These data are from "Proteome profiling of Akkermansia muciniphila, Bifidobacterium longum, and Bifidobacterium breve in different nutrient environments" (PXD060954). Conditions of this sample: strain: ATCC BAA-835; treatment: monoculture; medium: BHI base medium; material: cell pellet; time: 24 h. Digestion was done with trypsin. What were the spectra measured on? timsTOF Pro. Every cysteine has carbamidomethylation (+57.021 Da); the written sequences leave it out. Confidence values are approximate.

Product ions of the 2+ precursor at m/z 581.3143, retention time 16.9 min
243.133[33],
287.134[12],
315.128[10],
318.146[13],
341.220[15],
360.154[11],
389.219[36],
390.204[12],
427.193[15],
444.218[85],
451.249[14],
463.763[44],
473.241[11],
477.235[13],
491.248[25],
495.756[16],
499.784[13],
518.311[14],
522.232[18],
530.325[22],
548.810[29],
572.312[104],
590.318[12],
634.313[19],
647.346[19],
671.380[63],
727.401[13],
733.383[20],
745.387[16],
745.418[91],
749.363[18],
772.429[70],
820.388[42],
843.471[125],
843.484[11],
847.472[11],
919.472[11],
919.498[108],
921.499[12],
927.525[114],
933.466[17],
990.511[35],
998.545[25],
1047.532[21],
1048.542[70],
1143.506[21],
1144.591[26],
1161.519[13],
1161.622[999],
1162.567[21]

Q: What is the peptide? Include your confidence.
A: IEFTVKPGDR [almost certain]

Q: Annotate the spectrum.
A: 1161.622 is parent, 919.498 is y8, 572.312 is y5, 444.218 is y4, 1048.542 is y9, 772.429 is y7, 671.380 is y6, 243.133 is b2, 491.248 is b4, 427.193 is y4-NH3, 451.249 is y8-H2O^2+, 477.235 is EFTV internal, 390.204 is b3, 590.318 is b5, 473.241 is b4-H2O

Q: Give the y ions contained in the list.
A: y4, y5, y6, y7, y8 and y9.

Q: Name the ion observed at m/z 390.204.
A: Ion b3 is the peak at m/z 390.204: the first 3 residues (IEF), charge 1+.